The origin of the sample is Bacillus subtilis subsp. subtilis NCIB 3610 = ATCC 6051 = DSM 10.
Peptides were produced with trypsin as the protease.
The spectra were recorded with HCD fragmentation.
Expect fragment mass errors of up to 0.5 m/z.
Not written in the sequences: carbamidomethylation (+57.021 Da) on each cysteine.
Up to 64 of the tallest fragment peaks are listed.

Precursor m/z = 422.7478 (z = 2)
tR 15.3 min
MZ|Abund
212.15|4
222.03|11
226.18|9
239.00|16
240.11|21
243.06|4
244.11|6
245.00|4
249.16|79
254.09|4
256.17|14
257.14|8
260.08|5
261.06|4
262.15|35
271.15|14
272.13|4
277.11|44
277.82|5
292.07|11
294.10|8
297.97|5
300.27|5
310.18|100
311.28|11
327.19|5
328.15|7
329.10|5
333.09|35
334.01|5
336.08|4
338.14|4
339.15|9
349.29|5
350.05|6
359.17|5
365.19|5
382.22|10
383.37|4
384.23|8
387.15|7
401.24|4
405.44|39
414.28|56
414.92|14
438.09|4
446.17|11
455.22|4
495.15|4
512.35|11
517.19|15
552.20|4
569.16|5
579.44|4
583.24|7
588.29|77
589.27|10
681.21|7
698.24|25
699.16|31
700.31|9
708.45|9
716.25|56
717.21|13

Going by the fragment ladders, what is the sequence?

The precursor, m/z 422.7478 with charge state 2+, has neutral mass 843.481 Da.

y series, C-terminal end first, starting from the mass of water plus a proton (19.018):
y2 262.15: +243.13 = a gap that could be D + K/Q, or E + N, or G + W, or R + S
y3 333.09: +70.94 = A
y4 446.17: +113.08 = L/I
y5 517.19: +71.02 = A
y6 588.29: +71.10 = A
y7 716.25: +127.96 = K/Q
Interval from the last y ion to the full peptide (MH+): 128.24 = K/Q

b-ion ladder, read starting at the N-terminus, from a single proton (1.007):
b? 328.15: +327.14 = a stretch that the mass alone does not identify
b? 512.35: +184.20 = a gap that could be A + L/I, or P + S
b? 583.24: +70.89 = A
b? 698.24: +115.00 = D
MH+ - H2O - last b ion: 128.24 = K/Q

The matched peptide reads KQAAIADK and has a calculated mass of 843.481 Da. Note that the steps do not separate L from I or K from Q.

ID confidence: 0.99
Ion assignments: b2-H2O+ at 239.00, b2-NH3+ at 240.11, y2-H2O+ at 244.11, y2+ at 262.15, b6++ at 292.07, b3-H2O+ at 310.18, b3+ at 328.15, y3+ at 333.09, b4-NH3+ at 382.22, y4+ at 446.17, b5-NH3+ at 495.15, b5+ at 512.35, y5+ at 517.19, b6+ at 583.24, y6+ at 588.29, y6+ isotope at 589.27, b7-NH3+ at 681.21, b7+ at 698.24, y7+ at 716.25, y7+ isotope at 717.21